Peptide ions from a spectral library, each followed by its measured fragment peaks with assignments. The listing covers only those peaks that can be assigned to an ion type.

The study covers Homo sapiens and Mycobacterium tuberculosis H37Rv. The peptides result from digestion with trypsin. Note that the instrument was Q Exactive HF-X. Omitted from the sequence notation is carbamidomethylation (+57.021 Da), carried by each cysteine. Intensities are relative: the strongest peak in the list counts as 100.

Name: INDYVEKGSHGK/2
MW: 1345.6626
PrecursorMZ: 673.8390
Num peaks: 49
110.072 32 imm. H
129.103 34 y1-H2O+
130.087 12 y1-NH3+
136.076 22 imm. Y
147.113 19 y1+
186.124 7 y2-H2O+
200.140 11 a2+
204.135 48 y2+
211.108 17 b2-NH3+
225.099 8 internal-SH
228.135 41 b2+
230.078 22 internal-ND
240.135 7 internal-EK-H2O
251.104 8 internal-DY-CO
258.146 7 internal-EK
263.140 7 internal-YV
279.098 10 internal-DY
326.135 8 b3-NH3+
341.194 23 y3+
343.162 84 b3+
393.141 33 internal-NDY
410.216 6 y4-H2O+
428.226 11 y4+
467.237 7 y5-H2O+
478.231 22 a4+
485.248 50 y5+
492.211 11 internal-NDYV
502.763 33 y9++
506.226 13 b4+
551.271 7 y10-H2O++
560.276 37 y10++
608.290 11 y11-H2O++
608.784 22 y11-NH3++
613.343 52 y6+
617.298 100 y11++
664.836 15 precursor-H2O++
665.331 18 precursor-NH3++
724.377 24 y7-H2O+
742.386 76 y7+
823.444 9 y8-H2O+
841.455 82 y8+
1004.518 49 y9+
1006.492 7 b9+
1101.530 10 y10-H2O+
1115.548 7 a10+
1119.547 73 y10+
1143.546 11 b10+
1216.564 7 y11-NH3+
1233.589 23 y11+
Estimated probability: 0.99